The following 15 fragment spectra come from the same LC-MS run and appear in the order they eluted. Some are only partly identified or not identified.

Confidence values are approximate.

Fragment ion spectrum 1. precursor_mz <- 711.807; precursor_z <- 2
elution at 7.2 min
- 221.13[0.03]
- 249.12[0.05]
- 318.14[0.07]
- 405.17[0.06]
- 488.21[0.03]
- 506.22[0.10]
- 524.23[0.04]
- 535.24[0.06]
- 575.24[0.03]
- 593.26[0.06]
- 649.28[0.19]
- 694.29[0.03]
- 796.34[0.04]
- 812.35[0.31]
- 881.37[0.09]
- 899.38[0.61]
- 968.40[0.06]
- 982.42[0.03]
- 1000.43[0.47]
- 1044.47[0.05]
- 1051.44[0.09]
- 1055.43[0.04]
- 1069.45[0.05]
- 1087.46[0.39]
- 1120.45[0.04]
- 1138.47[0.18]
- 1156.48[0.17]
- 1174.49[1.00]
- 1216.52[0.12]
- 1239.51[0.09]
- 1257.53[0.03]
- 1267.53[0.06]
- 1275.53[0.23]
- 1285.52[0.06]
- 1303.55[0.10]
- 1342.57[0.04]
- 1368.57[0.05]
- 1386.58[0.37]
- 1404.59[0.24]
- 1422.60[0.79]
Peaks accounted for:
y5	535.24
y6 +N	649.28
y7 +Y	812.35
y8 +S	899.38
y9 +T	1000.43
y10 +S	1087.46
y11 +S	1174.49
y12 +T	1275.53
b2 +FT	249.12
b5 +SST	524.23
b9	1044.47
b11 +GD	1216.52
b12 +S	1303.55
y8-18	881.37
y9-18	982.42
y10-18	1069.45
y11-18	1156.48
y12-18	1257.53
b3-18	318.14
b4-18	405.17
b5-18	506.22
b6-18	593.26
a2	221.13
prec	1422.60
Proposed sequence: FTSSTSYNRGDST
Estimated probability: 99%
Elemental formula: C58H87N17O25 | Theoretical neutral mass: 1421.6059 Da | Cleavages seen: 11 of 12 | Source protein: Fibrinogen alpha chain (FGA, P02671) | Residues: 583-595 | Protein's organism: Homo sapiens

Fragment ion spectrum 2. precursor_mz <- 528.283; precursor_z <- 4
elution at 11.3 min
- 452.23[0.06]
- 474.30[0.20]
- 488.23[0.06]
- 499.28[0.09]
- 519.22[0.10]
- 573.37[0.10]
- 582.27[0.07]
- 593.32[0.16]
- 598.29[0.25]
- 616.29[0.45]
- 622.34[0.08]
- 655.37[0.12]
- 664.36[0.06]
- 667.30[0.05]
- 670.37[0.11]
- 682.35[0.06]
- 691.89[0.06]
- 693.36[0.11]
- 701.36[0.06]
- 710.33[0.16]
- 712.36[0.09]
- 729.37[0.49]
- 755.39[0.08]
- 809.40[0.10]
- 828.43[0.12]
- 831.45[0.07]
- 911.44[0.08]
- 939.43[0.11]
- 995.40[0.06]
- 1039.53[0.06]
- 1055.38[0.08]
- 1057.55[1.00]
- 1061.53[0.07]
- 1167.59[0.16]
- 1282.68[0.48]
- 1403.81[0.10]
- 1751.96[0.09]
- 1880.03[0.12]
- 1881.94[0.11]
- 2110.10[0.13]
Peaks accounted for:
y4	474.30
y5 +V	573.37
y7 +EE	831.45
y9 +PE	1057.55
y10^2+ +K	593.32
y11 +P	1282.68
y15	1751.96
y16 +K	1880.03
y17^3+ +E	670.37
b4	488.23
b5 +Q	616.29
b6 +I	729.37
b7 +V	828.43
y9-18	1039.53
b6-17	712.36
prec	2110.10
KEQI internal	499.28
PKPEEE internal	710.33
Proposed sequence: TEKEQIVPKPEEEVAQKK
Estimated probability: 99%
Elemental formula: C92H156N24O32 | Theoretical neutral mass: 2109.1317 Da | Cleavages seen: 12 of 17 | Source protein: Large ribosomal subunit protein uL22 (RPL17, P18621) | Residues: 151-168 | Protein's organism: Homo sapiens

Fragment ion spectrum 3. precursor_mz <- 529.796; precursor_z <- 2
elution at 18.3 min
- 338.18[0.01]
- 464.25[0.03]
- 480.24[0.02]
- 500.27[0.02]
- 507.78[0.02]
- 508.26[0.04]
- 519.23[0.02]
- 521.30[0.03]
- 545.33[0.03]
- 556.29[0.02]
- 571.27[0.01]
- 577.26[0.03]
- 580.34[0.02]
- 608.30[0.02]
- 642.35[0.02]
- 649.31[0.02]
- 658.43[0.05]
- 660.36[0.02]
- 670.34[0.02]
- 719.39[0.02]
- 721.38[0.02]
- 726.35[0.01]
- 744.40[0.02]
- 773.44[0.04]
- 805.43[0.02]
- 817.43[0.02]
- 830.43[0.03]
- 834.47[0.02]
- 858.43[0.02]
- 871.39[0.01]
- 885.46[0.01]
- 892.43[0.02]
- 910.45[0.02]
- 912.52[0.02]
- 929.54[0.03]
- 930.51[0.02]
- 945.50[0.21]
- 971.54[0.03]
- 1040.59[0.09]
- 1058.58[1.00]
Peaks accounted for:
y5	545.33
y7 +DL	773.44
y8 +R	929.54
b5	571.27
b6 +V	670.34
b8^2+ +TR	464.25
y8-17	912.52
b8-17	910.45
a6	642.35
prec	1058.58
Proposed sequence: ERDLGVTRL
Estimated probability: 90%
Elemental formula: C44H79N15O15 | Theoretical neutral mass: 1057.5880 Da | Cleavages seen: 6 of 8 | Source protein: Plectin (PLEC, Q15149) | Residues: 364-372 | Protein's organism: Homo sapiens

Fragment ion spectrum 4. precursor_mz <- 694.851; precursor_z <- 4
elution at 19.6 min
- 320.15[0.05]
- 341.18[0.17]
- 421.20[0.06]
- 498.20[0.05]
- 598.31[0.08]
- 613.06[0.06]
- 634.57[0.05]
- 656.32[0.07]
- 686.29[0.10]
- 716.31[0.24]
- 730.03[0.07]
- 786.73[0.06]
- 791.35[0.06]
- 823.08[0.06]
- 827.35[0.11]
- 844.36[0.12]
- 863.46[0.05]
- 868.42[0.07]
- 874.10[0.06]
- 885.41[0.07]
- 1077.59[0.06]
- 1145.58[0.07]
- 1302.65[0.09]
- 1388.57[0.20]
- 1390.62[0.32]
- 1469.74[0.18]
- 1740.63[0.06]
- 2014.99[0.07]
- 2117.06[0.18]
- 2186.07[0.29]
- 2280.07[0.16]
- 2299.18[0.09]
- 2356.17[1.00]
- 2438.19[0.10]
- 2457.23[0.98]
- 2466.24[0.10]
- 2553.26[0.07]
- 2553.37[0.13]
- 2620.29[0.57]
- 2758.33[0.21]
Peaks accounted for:
y3 +PPQ	341.18
y5 +EK	598.31
y7 +KH	863.46
y9 +TL	1077.59
y18	2186.07
y19 +L	2299.18
y20 +G	2356.17
y21 +T	2457.23
y22 +Y	2620.29
y22^3+	874.10
b3 +GVY	320.15
b4 +T	421.20
b13-17	1390.62
b20-18^2+	1145.58
Proposed sequence: GVYTGLSTRNQETYETLKHEKPPQ
Estimated probability: 90%
Elemental formula: C121H190N34O41 | Theoretical neutral mass: 2775.3828 Da | Cleavages seen: 9 of 23 | Source protein: High affinity immunoglobulin epsilon receptor subunit gamma (FCER1G, P30273) | Residues: 63-86 | Protein's organism: Homo sapiens

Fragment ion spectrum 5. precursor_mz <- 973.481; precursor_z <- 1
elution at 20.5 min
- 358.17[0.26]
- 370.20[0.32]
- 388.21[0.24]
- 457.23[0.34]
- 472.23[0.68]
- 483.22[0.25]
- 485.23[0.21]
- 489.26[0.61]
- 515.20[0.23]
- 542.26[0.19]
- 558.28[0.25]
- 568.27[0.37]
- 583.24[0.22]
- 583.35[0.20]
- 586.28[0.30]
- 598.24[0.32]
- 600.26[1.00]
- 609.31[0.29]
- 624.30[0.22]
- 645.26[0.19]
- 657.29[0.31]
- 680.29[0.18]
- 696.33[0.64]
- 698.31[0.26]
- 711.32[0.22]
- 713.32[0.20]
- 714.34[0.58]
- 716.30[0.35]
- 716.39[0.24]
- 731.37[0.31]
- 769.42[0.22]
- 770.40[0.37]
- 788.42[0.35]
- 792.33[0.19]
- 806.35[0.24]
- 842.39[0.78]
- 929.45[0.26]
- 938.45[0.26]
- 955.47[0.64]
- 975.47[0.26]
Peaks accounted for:
y3 +QQI	388.21
y4 +T	489.26
y7 +GGI	716.39
b6	485.23
b7 +T	586.28
b8 +Q	714.34
b9 +Q	842.39
y3-18	370.20
y8-18	769.42
y8-17	770.40
b7-18	568.27
b8-18	696.33
a6	457.23
a7	558.28
prec-18	955.47
TQQ internal	358.17
Proposed sequence: GEAGGITQQI
Estimated probability: 95%
Elemental formula: C40H68N12O16 | Theoretical neutral mass: 972.4876 Da | Cleavages seen: 5 of 9 | Source protein: Eukaryotic translation initiation factor 5B (EIF5B, O60841) | Residues: 659-668 | Protein's organism: Homo sapiens

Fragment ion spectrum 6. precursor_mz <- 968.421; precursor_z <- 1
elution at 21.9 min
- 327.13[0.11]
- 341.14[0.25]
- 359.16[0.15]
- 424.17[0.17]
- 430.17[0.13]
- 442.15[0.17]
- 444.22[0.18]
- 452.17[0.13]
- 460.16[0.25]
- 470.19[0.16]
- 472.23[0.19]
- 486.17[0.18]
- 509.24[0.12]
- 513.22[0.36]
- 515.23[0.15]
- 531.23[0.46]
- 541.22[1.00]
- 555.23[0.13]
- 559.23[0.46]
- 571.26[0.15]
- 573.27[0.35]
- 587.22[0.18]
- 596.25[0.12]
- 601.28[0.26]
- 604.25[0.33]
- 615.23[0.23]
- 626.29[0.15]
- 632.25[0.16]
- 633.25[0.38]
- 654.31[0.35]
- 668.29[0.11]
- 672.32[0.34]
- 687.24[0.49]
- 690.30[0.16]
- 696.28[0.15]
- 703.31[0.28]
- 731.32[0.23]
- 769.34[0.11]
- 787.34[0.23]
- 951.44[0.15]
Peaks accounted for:
y4	509.24
b5	460.16
b6 +V	559.23
b7 +I	672.32
b8 +D	787.34
b5-18	442.15
b6-18	541.22
b7-18	654.31
b8-18	769.34
a6	531.23
Proposed sequence: AEDGSVIDY
Estimated probability: 90%
Elemental formula: C41H61N9O18 | Theoretical neutral mass: 967.4135 Da | Cleavages seen: 4 of 8

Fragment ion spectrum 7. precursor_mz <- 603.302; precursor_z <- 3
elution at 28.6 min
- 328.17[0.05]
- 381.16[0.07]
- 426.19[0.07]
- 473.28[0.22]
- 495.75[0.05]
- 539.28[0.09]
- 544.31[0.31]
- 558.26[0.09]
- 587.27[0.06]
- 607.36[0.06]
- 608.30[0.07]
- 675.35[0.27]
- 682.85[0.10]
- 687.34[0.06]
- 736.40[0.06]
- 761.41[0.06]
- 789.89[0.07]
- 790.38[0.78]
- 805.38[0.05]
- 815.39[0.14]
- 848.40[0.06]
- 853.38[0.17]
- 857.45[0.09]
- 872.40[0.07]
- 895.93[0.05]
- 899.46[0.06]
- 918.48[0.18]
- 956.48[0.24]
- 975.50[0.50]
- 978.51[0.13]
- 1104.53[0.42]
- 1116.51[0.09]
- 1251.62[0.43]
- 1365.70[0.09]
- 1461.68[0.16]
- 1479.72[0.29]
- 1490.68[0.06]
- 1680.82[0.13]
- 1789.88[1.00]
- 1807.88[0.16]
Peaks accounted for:
y4	473.28
y5 +A	544.31
y6 +M	675.35
y7 +D	790.38
y8 +K	918.48
y9 +G	975.50
y10 +E	1104.53
y11 +F	1251.62
y12^2+ +L	682.85
y13 +D	1479.72
y14^2+ +V	789.89
y13-18	1461.68
b4-18	426.19
b5-18	539.28
b6-17	687.34
b7-18	815.39
b8-18	872.40
b10-17	1116.51
b10-18^2+	558.26
prec	1807.88
Proposed sequence: QTVDLFEGKDMAAVQR
Estimated probability: 99%
Elemental formula: C77H126N22O26S | Theoretical neutral mass: 1806.8934 Da | Cleavages seen: 11 of 15 | Source protein: Transgelin (TAGLN, Q01995) | Residues: 113-128 | Protein's organism: Homo sapiens

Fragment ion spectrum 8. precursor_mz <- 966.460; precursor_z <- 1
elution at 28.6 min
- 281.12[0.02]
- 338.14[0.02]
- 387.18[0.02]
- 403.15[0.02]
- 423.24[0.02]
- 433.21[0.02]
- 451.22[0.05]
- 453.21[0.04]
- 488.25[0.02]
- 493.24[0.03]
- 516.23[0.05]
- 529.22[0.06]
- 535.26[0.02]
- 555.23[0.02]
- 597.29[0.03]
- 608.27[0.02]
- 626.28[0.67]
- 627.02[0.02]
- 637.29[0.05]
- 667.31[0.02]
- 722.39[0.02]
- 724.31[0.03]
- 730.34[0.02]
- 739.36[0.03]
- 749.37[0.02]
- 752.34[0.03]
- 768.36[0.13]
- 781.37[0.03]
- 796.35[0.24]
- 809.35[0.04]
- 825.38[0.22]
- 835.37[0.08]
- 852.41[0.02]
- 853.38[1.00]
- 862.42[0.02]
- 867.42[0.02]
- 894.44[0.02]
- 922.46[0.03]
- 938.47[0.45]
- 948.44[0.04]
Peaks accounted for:
y2 +FD	281.12
y3 +G	338.14
y4 +I	451.22
y6 +CI	667.31
y7 +G	724.31
y8 +E	853.38
b4	403.15
b5 +I	516.23
y4-18	433.21
y8-18	835.37
a5	488.25
prec-18	948.44
Proposed sequence: IEGCIIGFD
Estimated probability: 95%
Elemental formula: C43H67N9O14S | Theoretical neutral mass: 965.4528 Da | Cleavages seen: 7 of 8 | Source protein: Small nuclear ribonucleoprotein E (SNRPE, P62304) | Residues: 43-51 | Protein's organism: Homo sapiens

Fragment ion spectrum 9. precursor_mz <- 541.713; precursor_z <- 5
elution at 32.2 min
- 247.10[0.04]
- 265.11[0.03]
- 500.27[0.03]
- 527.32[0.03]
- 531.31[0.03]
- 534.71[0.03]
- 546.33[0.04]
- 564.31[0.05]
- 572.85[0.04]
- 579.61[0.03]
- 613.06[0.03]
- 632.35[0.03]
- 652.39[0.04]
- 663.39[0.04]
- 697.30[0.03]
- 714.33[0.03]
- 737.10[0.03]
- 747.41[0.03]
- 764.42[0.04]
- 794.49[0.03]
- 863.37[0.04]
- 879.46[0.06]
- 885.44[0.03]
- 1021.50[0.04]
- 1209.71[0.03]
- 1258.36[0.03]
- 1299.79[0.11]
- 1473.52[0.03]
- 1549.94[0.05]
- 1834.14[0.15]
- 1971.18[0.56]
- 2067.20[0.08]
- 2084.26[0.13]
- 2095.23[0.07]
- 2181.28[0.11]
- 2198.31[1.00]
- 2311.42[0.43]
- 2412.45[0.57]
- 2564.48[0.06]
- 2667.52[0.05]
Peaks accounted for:
y5	527.32
y12	1299.79
y14 +IH	1549.94
y16 +KR	1834.14
y17 +H	1971.18
y18 +I	2084.26
y19 +N	2198.31
y20 +I	2311.42
y21 +T	2412.45
b8^2+	500.27
y7-17	794.49
y18-17	2067.20
y19-17	2181.28
a2	265.11
Proposed sequence: EYTINIHKRIHGVGFKKRAPRAL
Estimated probability: 90%
Elemental formula: C123H202N40O29 | Theoretical neutral mass: 2703.5561 Da | Cleavages seen: 10 of 22 | Source protein: Large ribosomal subunit protein eL31 (RPL31, P62899) | Residues: 24-46 | Protein's organism: Homo sapiens

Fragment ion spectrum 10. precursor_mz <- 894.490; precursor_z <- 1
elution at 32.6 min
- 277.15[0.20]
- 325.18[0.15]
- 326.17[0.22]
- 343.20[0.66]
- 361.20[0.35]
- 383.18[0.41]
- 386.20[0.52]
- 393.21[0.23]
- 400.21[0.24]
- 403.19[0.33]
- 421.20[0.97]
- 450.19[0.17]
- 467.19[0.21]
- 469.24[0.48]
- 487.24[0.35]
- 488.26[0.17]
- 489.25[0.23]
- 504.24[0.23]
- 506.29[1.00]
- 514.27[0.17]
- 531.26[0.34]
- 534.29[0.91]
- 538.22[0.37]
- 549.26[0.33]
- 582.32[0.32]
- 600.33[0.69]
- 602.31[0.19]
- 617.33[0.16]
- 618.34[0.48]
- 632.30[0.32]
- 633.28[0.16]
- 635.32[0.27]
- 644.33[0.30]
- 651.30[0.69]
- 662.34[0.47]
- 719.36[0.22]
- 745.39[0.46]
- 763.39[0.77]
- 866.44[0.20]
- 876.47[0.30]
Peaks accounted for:
y3 +QTI	361.20
y6 +SGI	618.34
b2 +YI	277.15
b4 +SG	421.20
b5 +I	534.29
b6 +Q	662.34
b7 +T	763.39
y6-18	600.33
b4-18	403.19
b6-18	644.33
b7-18	745.39
a4	393.21
a5	506.29
prec-18	876.47
SGIQ internal	386.20
GIQT internal	400.21
Proposed sequence: YISGIQTI
Estimated probability: 95%
Elemental formula: C41H67N9O13 | Theoretical neutral mass: 893.4858 Da | Cleavages seen: 5 of 7 | Source protein: Splicing factor 3B subunit 3 (SF3B3, Q15393) | Residues: 989-996 | Protein's organism: Homo sapiens

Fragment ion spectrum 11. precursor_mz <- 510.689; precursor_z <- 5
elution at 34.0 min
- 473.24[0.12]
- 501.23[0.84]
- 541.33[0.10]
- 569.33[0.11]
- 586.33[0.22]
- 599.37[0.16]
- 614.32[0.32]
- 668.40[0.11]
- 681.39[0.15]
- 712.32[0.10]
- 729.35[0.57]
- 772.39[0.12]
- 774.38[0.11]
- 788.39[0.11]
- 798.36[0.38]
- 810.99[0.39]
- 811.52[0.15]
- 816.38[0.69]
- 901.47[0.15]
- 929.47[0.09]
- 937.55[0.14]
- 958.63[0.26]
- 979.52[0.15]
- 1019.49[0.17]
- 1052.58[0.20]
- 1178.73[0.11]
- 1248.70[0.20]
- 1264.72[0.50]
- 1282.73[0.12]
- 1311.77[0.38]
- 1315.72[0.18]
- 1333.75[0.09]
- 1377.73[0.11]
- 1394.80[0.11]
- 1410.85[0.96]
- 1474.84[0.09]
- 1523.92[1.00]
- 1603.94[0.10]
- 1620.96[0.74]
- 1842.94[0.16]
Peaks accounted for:
y8	958.63
y11 +DTH	1311.77
y12 +V	1410.85
y13 +L	1523.92
y14^2+ +P	810.99
b4	501.23
b5 +L	614.32
b6 +D	729.35
b7 +S	816.38
b8 +L	929.47
y10-18	1178.73
y14-17	1603.94
b6-17	712.32
b7-18	798.36
a4	473.24
a5	586.33
a7	788.39
a8	901.47
Proposed sequence: RETNLDSLPLVDTHSKRTLLIK
Estimated probability: 90%
Elemental formula: C111H193N33O35 | Theoretical neutral mass: 2548.4337 Da | Cleavages seen: 9 of 21 | Source protein: Vimentin (VIM, P08670) | Residues: 424-445 | Protein's organism: Homo sapiens

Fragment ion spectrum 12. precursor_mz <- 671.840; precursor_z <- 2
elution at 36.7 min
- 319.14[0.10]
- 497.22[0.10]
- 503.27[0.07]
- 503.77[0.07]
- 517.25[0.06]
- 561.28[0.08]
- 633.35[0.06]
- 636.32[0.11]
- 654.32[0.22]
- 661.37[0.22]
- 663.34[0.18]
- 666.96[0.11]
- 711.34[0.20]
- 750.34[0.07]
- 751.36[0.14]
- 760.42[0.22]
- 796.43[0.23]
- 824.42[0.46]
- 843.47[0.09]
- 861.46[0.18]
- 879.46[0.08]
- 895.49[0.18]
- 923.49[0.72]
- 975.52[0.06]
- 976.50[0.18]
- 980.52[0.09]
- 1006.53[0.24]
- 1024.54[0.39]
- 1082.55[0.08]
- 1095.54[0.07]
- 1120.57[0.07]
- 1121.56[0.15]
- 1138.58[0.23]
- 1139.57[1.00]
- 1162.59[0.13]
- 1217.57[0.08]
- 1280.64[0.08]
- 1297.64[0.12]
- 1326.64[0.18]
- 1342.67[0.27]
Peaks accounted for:
y2 +NW	319.14
y9	1082.55
b8	923.49
b9 +T	1024.54
b10 +N	1138.58
y10-17	1162.59
b9-18	1006.53
b9-18^2+	503.77
b10-18	1120.57
b10-17	1121.56
b10-17^2+	561.28
a8	895.49
prec-17^2+	663.34
prec	1342.67
Proposed sequence: YPIEHGIITNW
Estimated probability: 90%
Elemental formula: C64H91N15O17 | Theoretical neutral mass: 1341.6717 Da | Cleavages seen: 4 of 10

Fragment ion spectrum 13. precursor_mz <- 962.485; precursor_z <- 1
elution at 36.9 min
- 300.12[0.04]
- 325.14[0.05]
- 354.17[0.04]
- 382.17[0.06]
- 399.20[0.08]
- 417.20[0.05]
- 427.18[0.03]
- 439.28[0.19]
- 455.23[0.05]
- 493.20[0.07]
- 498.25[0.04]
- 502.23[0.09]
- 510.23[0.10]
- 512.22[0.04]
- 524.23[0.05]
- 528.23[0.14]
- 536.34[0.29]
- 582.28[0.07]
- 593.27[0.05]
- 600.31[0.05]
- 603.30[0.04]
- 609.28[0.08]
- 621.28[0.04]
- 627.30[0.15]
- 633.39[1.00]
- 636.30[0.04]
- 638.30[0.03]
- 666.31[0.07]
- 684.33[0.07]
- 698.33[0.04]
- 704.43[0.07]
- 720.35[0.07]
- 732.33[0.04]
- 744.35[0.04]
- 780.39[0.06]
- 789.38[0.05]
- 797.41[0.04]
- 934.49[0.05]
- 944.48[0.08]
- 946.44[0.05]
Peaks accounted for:
b5	528.23
b6 +V	627.30
b7 +G	684.33
b8 +L	797.41
y6-17	603.30
b4-18	382.17
b5-18	510.23
b6-18	609.28
b7-18	666.31
b8-17	780.39
prec-18	944.48
VNGQ internal	399.20
Proposed sequence: EVNGQVGLF
Estimated probability: 99%
Elemental formula: C43H67N11O14 | Theoretical neutral mass: 961.4869 Da | Cleavages seen: 4 of 8 | Source protein: Intersectin-1 (ITSN1, Q15811) | Residues: 1196-1204 | Protein's organism: Homo sapiens

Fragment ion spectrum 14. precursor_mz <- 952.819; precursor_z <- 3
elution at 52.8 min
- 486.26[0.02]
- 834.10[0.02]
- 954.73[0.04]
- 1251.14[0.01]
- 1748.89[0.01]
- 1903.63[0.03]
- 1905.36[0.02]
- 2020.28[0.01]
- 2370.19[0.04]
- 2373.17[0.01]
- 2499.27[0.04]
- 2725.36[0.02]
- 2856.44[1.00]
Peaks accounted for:
y4	486.26
y21	2499.27
b23	2725.36
prec	2856.44
Proposed sequence: DLEPTVIDEVRTGTYRQLFHPEQL
Estimated probability: 60%

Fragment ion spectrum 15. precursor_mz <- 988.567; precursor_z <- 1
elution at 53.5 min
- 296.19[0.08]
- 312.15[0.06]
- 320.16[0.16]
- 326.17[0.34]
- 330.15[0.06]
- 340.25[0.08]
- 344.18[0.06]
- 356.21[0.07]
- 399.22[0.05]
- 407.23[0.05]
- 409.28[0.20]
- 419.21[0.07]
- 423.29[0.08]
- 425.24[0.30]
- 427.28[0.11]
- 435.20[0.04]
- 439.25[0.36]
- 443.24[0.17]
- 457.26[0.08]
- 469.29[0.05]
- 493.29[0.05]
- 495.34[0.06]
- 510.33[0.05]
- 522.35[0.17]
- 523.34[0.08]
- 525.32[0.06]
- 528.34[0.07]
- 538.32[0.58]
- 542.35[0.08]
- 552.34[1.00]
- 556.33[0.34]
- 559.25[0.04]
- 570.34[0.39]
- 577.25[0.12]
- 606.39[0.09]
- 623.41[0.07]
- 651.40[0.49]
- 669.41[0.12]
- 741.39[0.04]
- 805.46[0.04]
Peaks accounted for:
y3 +PGF	320.16
b3 +LII	340.25
b4 +E	469.29
b5 +T	570.34
b6 +V	669.41
b5-18	552.34
b6-18	651.40
b8-18	805.46
a5	542.35
IET-18 internal	326.17
IET internal	344.18
IIE internal	356.21
IETV internal	443.24
IIET internal	457.26
Proposed sequence: LIIETVPGF
Estimated probability: 95%
Elemental formula: C48H77N9O13 | Theoretical neutral mass: 987.5641 Da | Cleavages seen: 4 of 8 | Source protein: Taperin (TPRN, Q4KMQ1) | Residues: 98-106 | Protein's organism: Homo sapiens

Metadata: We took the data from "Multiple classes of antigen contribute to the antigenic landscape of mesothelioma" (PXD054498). The sample originates from Homo sapiens. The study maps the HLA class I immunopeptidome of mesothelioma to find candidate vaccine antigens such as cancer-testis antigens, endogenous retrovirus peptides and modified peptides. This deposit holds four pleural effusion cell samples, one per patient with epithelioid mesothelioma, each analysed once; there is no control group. Conditions of this sample: material: pleural effusion cells; clinical group: epithelioid malignant pleural mesothelioma; extract: HLA class I peptides (W6/32 immunoprecipitation). No enzymatic digestion preceded the measurement of these peptides. What were the spectra measured on? Bruker Daltonics timsTOF series.